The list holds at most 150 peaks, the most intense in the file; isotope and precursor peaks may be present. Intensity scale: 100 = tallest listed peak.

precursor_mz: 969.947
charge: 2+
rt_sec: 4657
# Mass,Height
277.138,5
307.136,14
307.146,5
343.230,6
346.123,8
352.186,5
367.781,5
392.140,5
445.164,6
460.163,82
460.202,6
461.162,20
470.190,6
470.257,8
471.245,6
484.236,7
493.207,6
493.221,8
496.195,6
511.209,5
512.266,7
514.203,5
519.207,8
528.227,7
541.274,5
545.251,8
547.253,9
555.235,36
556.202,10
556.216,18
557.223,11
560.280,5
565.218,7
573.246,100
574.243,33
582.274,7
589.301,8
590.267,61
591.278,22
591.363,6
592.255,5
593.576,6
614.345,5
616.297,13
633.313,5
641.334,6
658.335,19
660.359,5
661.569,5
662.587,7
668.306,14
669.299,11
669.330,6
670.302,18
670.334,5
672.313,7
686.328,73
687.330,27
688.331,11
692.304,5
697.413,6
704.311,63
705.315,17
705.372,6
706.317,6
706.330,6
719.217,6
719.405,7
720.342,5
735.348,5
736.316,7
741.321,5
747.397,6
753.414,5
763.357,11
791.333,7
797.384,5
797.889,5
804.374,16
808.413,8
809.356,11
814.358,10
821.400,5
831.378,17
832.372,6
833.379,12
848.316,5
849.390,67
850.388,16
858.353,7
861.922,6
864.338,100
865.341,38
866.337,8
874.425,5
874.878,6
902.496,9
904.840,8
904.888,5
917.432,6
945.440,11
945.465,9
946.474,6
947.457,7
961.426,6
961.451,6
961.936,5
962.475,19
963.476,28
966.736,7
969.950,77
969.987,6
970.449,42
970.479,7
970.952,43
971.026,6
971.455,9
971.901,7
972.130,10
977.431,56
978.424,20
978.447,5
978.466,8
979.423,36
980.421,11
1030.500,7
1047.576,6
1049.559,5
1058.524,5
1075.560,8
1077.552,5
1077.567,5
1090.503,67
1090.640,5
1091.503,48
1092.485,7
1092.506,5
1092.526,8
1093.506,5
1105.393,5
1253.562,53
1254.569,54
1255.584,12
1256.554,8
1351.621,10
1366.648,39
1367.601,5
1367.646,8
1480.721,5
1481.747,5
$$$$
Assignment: SEENILYLLC(cam)NPWC(cam)K - 99%
Chemical formula: C86H131N21O26S2
Explained intensity: 65%
Backbone bonds with an ion: 12 of 14
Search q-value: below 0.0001
Neutral mass: 1937.879 Da
Residues whose order the peaks leave open: S1-E2, C14-K15
Peak assignments: y6 864.34, b5 573.25, b4 460.16, precursor^2 969.95, b6 686.33, b7 849.39, y8 1090.50, y5 704.31, y4 590.27, y7 977.43, y9+i 1254.57, y9 1253.56, y8+i 1091.50, precursor^2+2i 970.95, precursor^2+i 970.45, y10 1366.65, y6+i 865.34, b5-H2O 555.24, b6+i 687.33, b4+i 461.16, b8 962.48, a6 658.34, b5-NH3 556.22, y5+i 705.32, b7-H2O 831.38, b7+i 850.39, y2 307.14, b6-H2O 668.31, b6+2i 688.33, b5-NH3+i 557.22, b6-NH3 669.30, precursor^2+3i 971.46, b8-NH3 945.47, int(ENIL) 470.26, b9 1075.56, a5 545.25, b3 346.12, y3 493.22, y6+2i 866.34, y10+i 1367.65, y14-H2O^2 917.43, y5+2i 706.32, precursor-NH3^2 961.45, y13^2 861.92, b8-NH3+i 946.47, y12^2 797.38, a7 821.40, y8+3i 1093.51, y12^2+i 797.89, b9-NH3 1058.52, y8+2i 1092.51

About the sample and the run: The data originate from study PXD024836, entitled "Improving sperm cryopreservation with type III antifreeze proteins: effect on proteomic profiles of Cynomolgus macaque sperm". Cleavage enzyme: trypsin. The measurements were made on timsTOF Pro.